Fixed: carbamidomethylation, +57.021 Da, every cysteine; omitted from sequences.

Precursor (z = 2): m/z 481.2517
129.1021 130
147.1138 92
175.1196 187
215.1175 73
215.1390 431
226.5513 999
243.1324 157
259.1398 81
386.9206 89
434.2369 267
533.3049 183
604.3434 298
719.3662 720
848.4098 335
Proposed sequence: IEDAVSATR, very strong, 99%
Mods: none
Chemical formula: C39H68N12O16
Calculated monoisotopic mass: 960.4876 Da
Mass error: +1.3 ppm
Cleavages seen: 6 of 8
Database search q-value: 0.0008
Order taken from the database: S6-T8
Peaks accounted for:
* 175.1196 = y1
* 215.1390 = a2
* 243.1324 = b2
* 259.1398 = y2-NH3
* 434.2369 = y4
* 533.3049 = y5
* 604.3434 = y6
* 719.3662 = y7
* 848.4098 = y8

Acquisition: Peptides were produced with trypsin as the protease. The instrument was Orbitrap Exploris 480, and the fragmentation method was HCD.